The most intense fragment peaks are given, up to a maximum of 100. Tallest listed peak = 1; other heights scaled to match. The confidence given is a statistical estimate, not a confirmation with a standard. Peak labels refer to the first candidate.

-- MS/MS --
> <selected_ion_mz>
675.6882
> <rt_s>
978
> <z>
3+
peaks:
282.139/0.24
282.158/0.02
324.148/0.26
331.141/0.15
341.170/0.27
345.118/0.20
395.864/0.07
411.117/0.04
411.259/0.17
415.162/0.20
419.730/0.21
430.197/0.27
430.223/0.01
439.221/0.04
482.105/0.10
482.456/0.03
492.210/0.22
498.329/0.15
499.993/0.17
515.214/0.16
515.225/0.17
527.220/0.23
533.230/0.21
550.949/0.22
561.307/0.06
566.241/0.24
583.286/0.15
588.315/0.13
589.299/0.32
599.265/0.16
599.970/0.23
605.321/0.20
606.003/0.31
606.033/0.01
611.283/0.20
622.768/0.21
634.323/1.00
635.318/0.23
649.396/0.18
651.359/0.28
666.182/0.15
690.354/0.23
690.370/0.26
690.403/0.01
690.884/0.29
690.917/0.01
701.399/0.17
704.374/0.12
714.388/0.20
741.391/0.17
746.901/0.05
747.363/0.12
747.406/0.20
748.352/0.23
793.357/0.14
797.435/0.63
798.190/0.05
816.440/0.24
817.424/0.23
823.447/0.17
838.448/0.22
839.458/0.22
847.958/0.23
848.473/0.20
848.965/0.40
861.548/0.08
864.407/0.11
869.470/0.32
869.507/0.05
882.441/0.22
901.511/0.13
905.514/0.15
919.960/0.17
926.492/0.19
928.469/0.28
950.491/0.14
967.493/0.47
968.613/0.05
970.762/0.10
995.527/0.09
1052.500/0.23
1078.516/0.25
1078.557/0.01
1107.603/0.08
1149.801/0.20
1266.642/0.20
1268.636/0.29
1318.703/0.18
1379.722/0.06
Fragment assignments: 588.315 = y5, 701.399 = y6, 838.448 = y7, 419.730 = y7 2+, 967.493 = y8, 605.321 = y10 2+, 1266.642 = y11, 1379.722 = y12, 690.370 = y12 2+, 746.901 = y13 2+, 797.435 = y14 2+, 847.958 = y15 2+, 331.141 = b2, 533.230 = b4, 816.440 = b7, 1078.516 = y9-H2O, 839.458 = y15-NH3 2+, 515.225 = b4-H2O, 741.391 = b6-H2O
Hits: {"(+57.02)-IC(+57.02)TTLIGLEEHLNALDR": "85%", "something unlisted": "15%"}
Formula: C86H145N25O29S
Monoisotopic mass: 2024.0361 Da
Error: +3.3 ppm
Matched intensity: 25%
Residues the ladder does not order: I1-C2, L8-E9, N13-R17

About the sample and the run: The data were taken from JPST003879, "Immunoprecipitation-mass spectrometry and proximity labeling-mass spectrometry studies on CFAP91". Sampled organism(s): Mus musculus. Recorded for this sample: method: nanoLC-MS/MS, timsTOF Pro. Protease for the digest: trypsin.